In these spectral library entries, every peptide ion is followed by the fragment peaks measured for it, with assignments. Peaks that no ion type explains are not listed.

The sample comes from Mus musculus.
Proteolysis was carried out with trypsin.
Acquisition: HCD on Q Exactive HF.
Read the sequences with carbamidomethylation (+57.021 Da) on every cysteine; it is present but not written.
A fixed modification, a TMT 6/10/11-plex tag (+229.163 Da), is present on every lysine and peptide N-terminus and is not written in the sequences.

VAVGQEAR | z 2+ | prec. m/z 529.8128
#1 143.118=8 [internal AV-CO]
#2 157.109=4 [y1-H2O]
#3 158.092=36 [y1-NH3]
#4 171.113=12 [internal AV]
#5 175.119=71 [y1]
#6 186.087=17 [internal GQ]
#7 229.130=18 [y2-NH3]
#8 230.114=3 [internal QE-CO]
#9 230.170=100 [intact tag]
#10 246.156=93 [y2]
#11 258.109=4 [internal QE]
#12 285.156=5 [internal VGQ]
#13 301.243=33 [a1]
#14 315.130=10 [internal GQE]
#15 329.146=3 [internal QEA]
#16 329.238=40 [b1]
#17 356.192=4 [internal AVGQ]
#18 358.172=5 [y3-NH3]
#19 372.281=6 [a2]
#20 375.199=4 [y3]
#21 386.167=4 [internal GQEA]
#22 400.275=53 [b2]
#23 471.349=9 [a3]
#24 499.344=37 [b3]
#25 543.252=8 [y5-NH3]
#26 556.366=31 [b4]
#27 560.279=12 [y5]
#28 656.430=12 [a5]
#29 659.347=9 [y6]
#30 684.425=33 [b5]
#31 713.359=4 [y7-NH3]
#32 730.385=31 [y7]
#33 785.472=10 [a6]
#34 796.441=3 [b6-NH3]
#35 813.468=15 [b6]
P(correct): 99%

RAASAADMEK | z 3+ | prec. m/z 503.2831
#1 141.066=7 [internal AS-H2O]
#2 159.077=9 [internal AS]
#3 193.639=13 [b1 2+]
#4 230.170=88 [intact tag]
#5 258.109=6 [internal AAD]
#6 299.187=6 [b4-H2O 2+]
#7 308.192=11 [b4 2+]
#8 343.711=15 [b5 2+]
#9 376.275=100 [y1]
#10 379.230=11 [b6 2+]
#11 386.272=9 [b1]
#12 436.743=82 [b7 2+]
#13 440.281=22 [b2-NH3]
#14 487.307=23 [y2-H2O]
#15 505.319=90 [y2]
#16 511.319=32 [b3-NH3]
#17 587.383=7 [a4]
#18 597.367=8 [b4-H2O]
#19 598.351=49 [b4-NH3]
#20 615.377=14 [b4]
#21 636.359=60 [y3]
#22 658.421=26 [a5]
#23 669.389=36 [b5-NH3]
#24 686.415=24 [b5]
#25 729.458=16 [a6]
#26 740.425=11 [b6-NH3]
#27 751.386=27 [y4]
#28 757.453=13 [b6]
#29 822.424=9 [y5]
#30 855.453=29 [b7-NH3]
#31 872.480=57 [b7]
P(correct): 99%

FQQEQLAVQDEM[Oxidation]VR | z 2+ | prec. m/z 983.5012
#1 120.081=3 [immonium F]
#2 158.093=10 [y1-NH3]
#3 175.119=49 [y1]
#4 230.171=100 [intact tag]
#5 257.161=9 [y2-NH3]
#6 274.187=10 [y2]
#7 299.172=3 [internal AVQ]
#8 349.243=22 [a1]
#9 357.225=20 [y3-CH4SO]
#10 377.238=35 [b1]
#11 386.168=3 [internal QQE]
#12 477.303=3 [a2]
#13 486.267=38 [y4-CH4SO]
#14 505.298=26 [b2]
#15 601.294=4 [y5-CH4SO]
#16 605.362=9 [a3]
#17 633.356=16 [b3]
#18 734.403=4 [a4]
#19 762.400=13 [b4]
#20 828.422=3 [y7-CH4SO]
#21 890.457=26 [b5]
#22 899.457=8 [y8-CH4SO]
#23 1003.541=11 [b6]
#24 1004.545=11 [b6 isotope]
#25 1057.555=3 [b7-NH3]
#26 1074.582=14 [b7]
#27 1173.644=4 [b8]
#28 1397.699=3 [y12-CH4SO]
P(correct): 99%

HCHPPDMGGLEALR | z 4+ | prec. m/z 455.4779
#1 157.134=20 [internal AL-CO]
#2 158.092=30 [y1-NH3]
#3 173.092=7 [internal EA-CO]
#4 175.119=100 [y1]
#5 183.077=7 [internal EA-H2O]
#6 185.129=9 [internal AL]
#7 195.113=3 [internal PP]
#8 201.087=12 [internal EA]
#9 213.087=14 [internal PD]
#10 230.170=48 [intact tag]
#11 235.119=5 [internal HP]
#12 243.134=4 [internal LE]
#13 271.177=20 [y2-NH3]
#14 288.203=24 [y2]
#15 310.140=71 [internal PPD]
#16 332.663=10 [b3 2+]
#17 339.234=10 [a1]
#18 342.214=5 [y3-NH3]
#19 359.240=65 [y3]
#20 367.229=29 [b1]
#21 381.190=5 [b4 2+]
#22 401.148=4 [internal PDMG]
#23 441.181=7 [internal PPDM]
#24 458.171=6 [internal PDMGG]
#25 470.272=24 [y4-H2O]
#26 487.230=17 [b6 2+]
#27 488.283=71 [y4]
#28 498.202=9 [internal PPDMG]
#29 499.265=12 [a2]
#30 527.260=53 [b2]
#31 555.223=17 [internal PPDMGG]
#32 581.261=3 [b8 2+]
#33 601.366=3 [y5]
#34 636.324=49 [a3]
#35 658.389=5 [y6]
#36 664.319=94 [b3]
#37 715.410=6 [y7]
P(correct): 99%

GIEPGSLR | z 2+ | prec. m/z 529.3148
#1 155.081=10 [internal PG]
#2 158.093=29 [y1-NH3]
#3 173.129=15 [internal SL-CO]
#4 175.119=100 [y1]
#5 201.123=6 [internal SL]
#6 224.103=11 [internal PGS-H2O]
#7 230.170=62 [intact tag]
#8 242.114=22 [internal PGS]
#9 259.196=7 [a1]
#10 271.176=14 [y2-NH3]
#11 287.191=33 [b1]
#12 288.203=7 [y2]
#13 355.198=12 [internal PGSL]
#14 357.224=3 [y3-H2O]
#15 358.208=4 [y3-NH3]
#16 372.280=29 [a2]
#17 400.275=42 [b2]
#18 415.229=6 [y4-NH3]
#19 501.323=24 [a3]
#20 512.283=33 [y5-NH3]
#21 626.370=6 [b4]
#22 655.396=5 [a5]
#23 658.351=5 [y6]
#24 683.393=27 [b5]
#25 742.431=23 [a6]
#26 752.414=18 [b6-H2O]
#27 770.425=22 [b6]
P(correct): 98%